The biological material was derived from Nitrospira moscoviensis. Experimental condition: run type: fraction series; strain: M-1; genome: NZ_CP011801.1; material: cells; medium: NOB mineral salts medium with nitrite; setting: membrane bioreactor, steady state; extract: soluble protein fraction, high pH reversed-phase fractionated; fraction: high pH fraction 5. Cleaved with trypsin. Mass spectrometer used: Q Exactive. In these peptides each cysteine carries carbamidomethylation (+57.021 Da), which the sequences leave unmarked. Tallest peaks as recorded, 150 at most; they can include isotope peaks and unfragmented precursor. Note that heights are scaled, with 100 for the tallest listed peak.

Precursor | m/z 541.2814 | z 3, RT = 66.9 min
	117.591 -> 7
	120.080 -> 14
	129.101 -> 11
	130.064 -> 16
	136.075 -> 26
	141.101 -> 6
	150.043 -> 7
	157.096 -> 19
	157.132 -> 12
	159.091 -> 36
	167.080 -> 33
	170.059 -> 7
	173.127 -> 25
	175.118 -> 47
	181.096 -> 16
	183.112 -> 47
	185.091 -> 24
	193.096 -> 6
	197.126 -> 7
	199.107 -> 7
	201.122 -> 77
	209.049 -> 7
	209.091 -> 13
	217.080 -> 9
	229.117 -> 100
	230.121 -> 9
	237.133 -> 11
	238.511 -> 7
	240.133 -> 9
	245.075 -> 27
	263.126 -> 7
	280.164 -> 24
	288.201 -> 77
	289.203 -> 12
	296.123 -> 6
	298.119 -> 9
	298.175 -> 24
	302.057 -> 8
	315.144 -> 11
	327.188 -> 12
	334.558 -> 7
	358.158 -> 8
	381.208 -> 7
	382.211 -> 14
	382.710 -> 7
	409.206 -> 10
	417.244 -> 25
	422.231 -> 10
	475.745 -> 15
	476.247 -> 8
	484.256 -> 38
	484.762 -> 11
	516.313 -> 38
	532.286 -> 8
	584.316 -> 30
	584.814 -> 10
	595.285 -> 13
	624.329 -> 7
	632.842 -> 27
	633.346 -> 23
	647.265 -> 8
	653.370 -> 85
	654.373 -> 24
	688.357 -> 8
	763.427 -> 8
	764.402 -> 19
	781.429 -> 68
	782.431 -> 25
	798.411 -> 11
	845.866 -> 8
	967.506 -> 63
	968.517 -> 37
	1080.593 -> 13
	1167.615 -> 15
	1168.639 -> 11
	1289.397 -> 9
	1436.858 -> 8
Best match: LDEPSLWQHVEIR
Confidence in the match: 0.99
Calculated mass: 1620.8260 Da | Error: -2.2 ppm | Share of listed intensity explained: 76% | Bond coverage: 11 of 12 | Protein: Novel STAND NTPase 5 domain-containing protein (NITMOv2_0746, A0A0K2G995) | Protein's organism: Nitrospira moscoviensis | Precursor neutral mass: 1620.822 Da
What each peak is: b2 = 229.12 | y5 = 653.37 | a2 = 201.12 | y2 = 288.20 | y6 = 781.43 | y7 = 967.51 | y1 = 175.12 | y4 = 516.31 | y7 2+ = 484.26 | y7 M+1 = 968.52 | immonium W = 159.09 | int PS-H2O = 167.08 | y9 2+ = 584.32 | int DE = 245.08 | y10 2+ = 632.84 | y6 M+1 = 782.43 | y3 = 417.24 | y5 M+1 = 654.37 | int PSL-H2O = 280.16 | int PS = 185.09 | int PSL = 298.18 | y10 2+ M+1 = 633.35 | int PS-CO = 157.10 | y6-NH3 = 764.40 | y9 = 1167.62 | y7-NH3 2+ = 475.75 | y6-H2O 2+ = 382.21 | y8 = 1080.59 | y2 M+1 = 289.20 | y5 2+ = 327.19 | y7 2+ M+1 = 484.76 | int WQ = 315.14 | int HV = 237.13 | y9 2+ M+1 = 584.81 | y10 3+ = 422.23 | int DE-CO = 217.08 | b2 M+1 = 230.12 | b3 = 358.16 | y11-H2O 2+ = 688.36 | y7-NH3 2+ M+1 = 476.25 | y8-NH3 2+ = 532.29 | y6-H2O 2+ M+1 = 382.71 | y10-NH3 2+ = 624.33